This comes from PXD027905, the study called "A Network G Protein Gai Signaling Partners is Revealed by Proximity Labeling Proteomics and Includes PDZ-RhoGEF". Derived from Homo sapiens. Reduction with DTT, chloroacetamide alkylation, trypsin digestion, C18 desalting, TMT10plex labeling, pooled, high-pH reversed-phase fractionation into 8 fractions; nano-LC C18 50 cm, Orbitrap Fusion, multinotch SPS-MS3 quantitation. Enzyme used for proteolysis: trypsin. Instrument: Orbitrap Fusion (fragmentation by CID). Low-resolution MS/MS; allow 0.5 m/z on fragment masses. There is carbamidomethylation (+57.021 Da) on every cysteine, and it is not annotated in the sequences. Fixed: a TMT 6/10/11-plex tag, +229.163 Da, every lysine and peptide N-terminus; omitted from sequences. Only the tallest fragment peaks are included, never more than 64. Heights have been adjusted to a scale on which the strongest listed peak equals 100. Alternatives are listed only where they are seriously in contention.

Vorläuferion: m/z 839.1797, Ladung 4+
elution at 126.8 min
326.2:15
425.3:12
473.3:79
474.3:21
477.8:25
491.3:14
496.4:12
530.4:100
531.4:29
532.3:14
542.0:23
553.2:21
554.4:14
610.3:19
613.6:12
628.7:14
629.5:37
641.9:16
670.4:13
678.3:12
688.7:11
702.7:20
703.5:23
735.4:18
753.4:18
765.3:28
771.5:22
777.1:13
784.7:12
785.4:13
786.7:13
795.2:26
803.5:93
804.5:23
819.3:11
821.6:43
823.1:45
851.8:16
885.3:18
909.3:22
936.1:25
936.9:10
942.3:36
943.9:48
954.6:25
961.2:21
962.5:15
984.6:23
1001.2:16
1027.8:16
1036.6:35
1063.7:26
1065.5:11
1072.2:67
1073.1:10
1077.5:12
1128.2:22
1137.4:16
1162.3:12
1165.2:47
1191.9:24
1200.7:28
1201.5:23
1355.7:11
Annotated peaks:
m/z 473.3: y2
m/z 474.3: y2 M+1
m/z 477.8: y7(2+)
m/z 530.4: y3
m/z 531.4: y3 M+1
m/z 542.0: y9(2+)
m/z 629.5: y4
m/z 641.9: y11(2+)
m/z 784.7: y14(2+)
m/z 803.5: b6
m/z 804.5: b6 M+1
m/z 943.9: b16(2+)
m/z 954.6: y7
m/z 1036.6: b18(2+)
m/z 1072.2: b19(2+)
m/z 1165.2: b21(2+)
m/z 1200.7: b22(2+)
Match: TGSVQTPPDLESSEEVDAAEGAPEVVGPK - 90%
Modifications: only the fixed ones
Chemical formula: C138[13C]8H235N33[15N]2O54
Calculated mass: 3352.6928 Da
Bonds covered: 11 of 28
Protein match: Protein ITPRID2 (ITPRID2, P28290)
Taxon: Homo sapiens
Order not fixed by the main ion series: T1-T6, P7-E15, D17-A18, P23-V25, P28-K29